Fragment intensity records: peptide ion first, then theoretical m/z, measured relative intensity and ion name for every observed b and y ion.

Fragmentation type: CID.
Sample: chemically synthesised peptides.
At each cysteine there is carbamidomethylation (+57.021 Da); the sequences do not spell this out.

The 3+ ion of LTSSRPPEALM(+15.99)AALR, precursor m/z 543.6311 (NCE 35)
215.139=70 b(2) / 430.277=20 y(4) / 434.730=10 b(8)^2+ / 470.248=10 b(9)^2+ / 494.268=10 y(9)^2+ /
526.790=40 b(10)^2+ / 577.313=30 y(5) / 600.308=20 b(11)^2+ / 620.845=20 y(11)^2+ / 664.361=50 y(12)^2+ /
707.877=999 y(13)^2+ / 758.401=130 y(14)^2+

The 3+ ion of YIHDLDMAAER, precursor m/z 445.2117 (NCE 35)
175.119=108 y(1) / 188.103=27 y(3)^2+ / 223.622=122 y(4)^2+ / 265.124=27 b(4)^2+ / 277.155=81 b(2) /
289.142=203 y(5)^2+ / 304.162=189 y(2) / 321.666=27 b(5)^2+ / 346.655=27 y(6)^2+ / 375.199=999 y(3) /
379.179=230 b(6)^2+ / 403.197=27 y(7)^2+ / 414.214=40 b(3) / 480.218=486 b(8)^2+ / 515.737=40 b(9)^2+ /
577.276=149 y(5) / 585.782=67 y(10)^2+ / 642.325=40 b(5) / 692.303=27 y(6) / 757.352=243 b(6) /
888.392=108 b(7) / 959.429=27 b(8)

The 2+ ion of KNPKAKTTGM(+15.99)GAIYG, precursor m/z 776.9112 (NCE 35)
239.103=20 y(2) / 243.145=20 b(2) / 352.187=20 y(3) / 423.224=30 y(4) / 468.293=20 b(4) /
480.245=10 y(5) / 507.750=20 y(10)^2+ / 537.292=100 b(10)^2+ / 539.330=70 b(5) / 543.268=20 y(11)^2+ /
565.803=50 b(11)^2+ / 601.322=120 b(12)^2+ / 607.316=50 y(12)^2+ / 627.281=60 y(6) / 655.842=110 y(13)^2+ /
657.864=999 b(13)^2+ / 667.425=200 b(6) / 684.302=60 y(7) / 712.864=430 y(14)^2+ / 739.395=599 b(14)^2+ /
768.473=40 b(7) / 869.520=60 b(8) / 886.398=130 y(9) / 926.542=10 b(9) / 1014.492=90 y(10) /
1073.577=100 b(10) / 1085.530=180 y(11) / 1201.636=40 b(12) / 1213.625=20 y(12) / 1310.677=320 y(13) /
1424.720=20 y(14)

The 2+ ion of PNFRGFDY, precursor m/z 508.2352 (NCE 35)
182.081=70 y(1) / 212.103=70 b(2) / 297.108=70 y(2) / 329.153=10 y(5)^2+ / 359.171=10 b(3) /
360.185=20 b(6)^2+ / 417.698=999 b(7)^2+ / 515.273=30 b(4) / 572.294=10 b(5) / 657.299=30 y(5) /
719.362=110 b(6) / 804.367=170 y(6) / 834.389=170 b(7) / 918.410=130 y(7)

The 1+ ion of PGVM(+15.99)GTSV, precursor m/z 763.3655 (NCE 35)
254.150=176 b(3) / 306.166=157 y(3) / 363.187=20 y(4) / 401.185=999 b(4) / 458.207=313 b(5) /
510.223=568 y(5) / 559.254=901 b(6) / 609.291=294 y(6) / 646.286=725 b(7) / 666.313=98 y(7)

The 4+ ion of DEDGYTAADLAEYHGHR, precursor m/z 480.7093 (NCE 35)
185.103=20 y(3)^2+ / 245.077=130 b(2) / 253.633=20 y(4)^2+ / 266.793=10 y(6)^3+ / 328.167=50 y(8)^3+ /
335.164=90 y(5)^2+ / 360.104=20 b(3) / 366.509=90 y(9)^3+ / 369.199=30 y(3) / 390.188=420 y(10)^3+ /
399.686=150 y(6)^2+ / 413.867=250 y(11)^3+ / 417.125=40 b(4) / 435.204=460 y(7)^2+ / 447.550=150 y(12)^3+ /
491.746=310 y(8)^2+ / 501.904=30 y(13)^3+ / 506.258=20 y(4) / 520.911=10 y(14)^3+ / 549.260=989 y(9)^2+ /
559.253=190 y(15)^3+ / 580.189=130 b(5) / 582.573=40 b(16)^3+ / 584.778=999 y(10)^2+ / 602.268=20 y(16)^3+ /
620.297=330 y(11)^2+ / 669.322=10 y(5) / 670.821=40 y(12)^2+ / 681.236=120 b(6) / 752.273=240 b(7) /
823.310=20 b(8) / 938.337=80 b(9)

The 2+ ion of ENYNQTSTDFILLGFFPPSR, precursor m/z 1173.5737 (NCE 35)
359.204=10 y(3) / 456.257=559 y(4) / 603.325=280 y(5) / 649.258=30 b(5) / 750.305=110 b(6) /
807.415=999 y(7) / 837.337=20 b(7) / 913.478=20 y(16)^2+ / 920.499=330 y(8) / 938.385=30 b(8) /
970.499=10 y(17)^2+ / 1033.583=529 y(9) / 1052.031=10 y(18)^2+ / 1053.412=50 b(9) / 1146.667=170 y(10) /
1200.480=20 b(10) / 1293.735=110 y(11) / 1313.564=120 b(11) / 1408.762=170 y(12) / 1426.649=90 b(12) /
1509.810=80 y(13) / 1539.733=200 b(13) / 1596.842=160 y(14) / 1697.890=130 y(15) / 1743.822=120 b(15) /
1825.948=20 y(16) / 1890.891=200 b(16)

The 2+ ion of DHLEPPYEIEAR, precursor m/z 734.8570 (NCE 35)
246.156=10 y(2) / 253.093=130 b(2) / 366.177=170 b(3) / 487.751=20 y(8)^2+ / 488.283=20 y(4) /
495.220=400 b(4) / 677.344=70 y(11)^2+ / 877.441=30 y(7) / 974.494=999 y(8) / 1103.537=170 y(9) /
1216.621=110 y(10) / 1223.558=10 b(10)

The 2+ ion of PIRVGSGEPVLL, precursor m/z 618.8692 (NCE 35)
245.186=90 y(2) / 367.245=50 b(3) / 398.719=20 b(8)^2+ / 441.307=160 y(4) / 447.246=150 b(9)^2+ /
466.314=20 b(4) / 496.780=559 b(10)^2+ / 523.335=20 b(5) / 553.322=999 b(11)^2+ / 610.367=40 b(6) /
627.371=10 y(6) / 667.389=20 b(7) / 796.431=470 b(8) / 870.493=30 y(9) / 992.552=310 b(10) /
1026.594=30 y(10) / 1105.636=20 b(11)